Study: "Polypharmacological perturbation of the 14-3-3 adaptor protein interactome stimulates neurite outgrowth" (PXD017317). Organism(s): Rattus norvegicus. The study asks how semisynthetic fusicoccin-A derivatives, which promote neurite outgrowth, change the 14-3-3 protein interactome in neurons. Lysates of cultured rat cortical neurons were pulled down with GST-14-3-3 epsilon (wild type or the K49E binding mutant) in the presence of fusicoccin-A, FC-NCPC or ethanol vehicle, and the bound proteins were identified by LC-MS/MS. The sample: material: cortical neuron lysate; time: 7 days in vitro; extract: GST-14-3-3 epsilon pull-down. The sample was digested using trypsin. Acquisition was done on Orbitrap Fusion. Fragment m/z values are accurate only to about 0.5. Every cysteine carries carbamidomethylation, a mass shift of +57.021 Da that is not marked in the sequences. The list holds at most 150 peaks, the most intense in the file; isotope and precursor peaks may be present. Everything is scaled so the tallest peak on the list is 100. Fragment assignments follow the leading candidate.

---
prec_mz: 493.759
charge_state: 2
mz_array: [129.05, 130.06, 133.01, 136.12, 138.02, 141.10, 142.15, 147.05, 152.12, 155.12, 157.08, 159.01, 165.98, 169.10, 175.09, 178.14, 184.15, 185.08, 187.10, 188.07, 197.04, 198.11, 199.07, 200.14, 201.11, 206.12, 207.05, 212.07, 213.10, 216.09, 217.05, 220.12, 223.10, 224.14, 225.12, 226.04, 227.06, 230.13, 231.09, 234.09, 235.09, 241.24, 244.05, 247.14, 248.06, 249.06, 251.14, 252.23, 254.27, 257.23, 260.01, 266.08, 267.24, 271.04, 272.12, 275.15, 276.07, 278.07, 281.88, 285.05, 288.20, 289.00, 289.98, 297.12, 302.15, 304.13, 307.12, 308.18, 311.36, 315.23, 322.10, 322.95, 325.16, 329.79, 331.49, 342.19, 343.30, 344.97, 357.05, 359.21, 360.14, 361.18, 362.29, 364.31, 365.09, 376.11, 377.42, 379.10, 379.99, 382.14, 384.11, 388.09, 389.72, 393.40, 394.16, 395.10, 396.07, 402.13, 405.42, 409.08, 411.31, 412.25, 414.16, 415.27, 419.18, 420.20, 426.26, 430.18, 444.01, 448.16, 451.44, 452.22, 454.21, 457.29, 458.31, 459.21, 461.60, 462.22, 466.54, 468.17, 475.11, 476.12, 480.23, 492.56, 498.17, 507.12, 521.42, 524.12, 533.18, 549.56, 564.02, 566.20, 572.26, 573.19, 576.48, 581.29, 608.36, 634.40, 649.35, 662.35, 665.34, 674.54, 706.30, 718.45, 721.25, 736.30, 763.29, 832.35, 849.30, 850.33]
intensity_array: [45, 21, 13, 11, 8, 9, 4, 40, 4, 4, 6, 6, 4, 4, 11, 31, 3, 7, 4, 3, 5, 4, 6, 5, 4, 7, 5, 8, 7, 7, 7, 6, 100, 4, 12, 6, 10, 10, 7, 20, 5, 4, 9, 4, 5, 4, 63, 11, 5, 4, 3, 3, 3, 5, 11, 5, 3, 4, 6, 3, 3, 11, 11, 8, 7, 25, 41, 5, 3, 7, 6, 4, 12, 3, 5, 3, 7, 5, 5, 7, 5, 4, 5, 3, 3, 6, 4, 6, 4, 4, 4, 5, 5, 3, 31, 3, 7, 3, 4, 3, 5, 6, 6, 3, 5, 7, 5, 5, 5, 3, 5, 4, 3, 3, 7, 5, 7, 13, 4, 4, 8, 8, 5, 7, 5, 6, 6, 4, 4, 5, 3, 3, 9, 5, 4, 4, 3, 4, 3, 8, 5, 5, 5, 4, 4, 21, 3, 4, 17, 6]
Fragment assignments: 129.05 [y1-H2O], 147.05 [y1], 223.10 [a2], 234.09 [b2-NH3], 251.14 [b2], 289.00 [y2-H2O], 304.13 [b3-H2O], 307.12 [y2], 394.16 [y3], 395.10 [y3 isotope], 462.22 [b5-H2O], 480.23 [b5], 662.35 [b7-H2O], 665.34 [y6], 736.30 [y7], 849.30 [y8], 850.33 [y8 isotope]
Peptide: HLAGTLSCK
Confidence in the match: very high
Mods: only the fixed ones
Elemental formula: C41H71N13O13S
Explained intensity: 38%
Bonds covered: 7 of 8
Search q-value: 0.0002
Protein: GTP-binding protein REM 2 (Rem2, Q9WTY2)
Protein positions: 247-255
Taxon: Rattus norvegicus
Residues the ladder does not order: G4-T5